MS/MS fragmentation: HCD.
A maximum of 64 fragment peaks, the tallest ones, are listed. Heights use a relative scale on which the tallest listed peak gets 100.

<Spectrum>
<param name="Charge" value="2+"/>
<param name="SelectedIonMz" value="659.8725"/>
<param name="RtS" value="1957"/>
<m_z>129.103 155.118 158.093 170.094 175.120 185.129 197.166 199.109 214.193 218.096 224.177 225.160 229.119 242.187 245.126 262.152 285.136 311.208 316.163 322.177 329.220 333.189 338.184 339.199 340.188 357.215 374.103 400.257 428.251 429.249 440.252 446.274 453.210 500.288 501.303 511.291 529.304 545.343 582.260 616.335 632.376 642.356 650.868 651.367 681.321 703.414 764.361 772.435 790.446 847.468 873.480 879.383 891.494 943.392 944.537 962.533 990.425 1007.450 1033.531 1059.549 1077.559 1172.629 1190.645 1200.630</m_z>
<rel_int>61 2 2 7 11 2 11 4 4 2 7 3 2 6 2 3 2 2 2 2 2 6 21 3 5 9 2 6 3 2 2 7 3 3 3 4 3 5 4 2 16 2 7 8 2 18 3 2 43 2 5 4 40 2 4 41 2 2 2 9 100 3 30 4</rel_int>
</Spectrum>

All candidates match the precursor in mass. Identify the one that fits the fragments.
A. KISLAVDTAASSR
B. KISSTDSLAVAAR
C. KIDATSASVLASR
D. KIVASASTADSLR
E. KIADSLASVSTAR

Answer: C, KIDATSASVLASR. b and y ions with a match: 7 for A, 5 for B, 18 for C, 4 for D and 6 for E.

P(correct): 99%
Ions assigned:
158.093	y1-NH3
175.120	y1
185.129	LA internal
214.193	a2
224.177	b2-H2O
225.160	b2-NH3
229.119	ID internal
242.187	b2
245.126	y2-NH3
262.152	y2
316.163	y3-NH3
329.220	a3
333.189	y3
340.188	b3-NH3
357.215	b3
400.257	a4
428.251	b4
429.249	y4-NH3
446.274	y4
501.303	a5
511.291	b5-H2O
529.304	b5
545.343	y5
616.335	b6
632.376	y6
650.868	precursor-H2O^2
651.367	precursor-NH3^2
703.414	y7
772.435	y8-H2O
790.446	y8
873.480	b9
891.494	y9
962.533	y10
1059.549	y11-H2O
1077.559	y11
1172.629	y12-H2O
1190.645	y12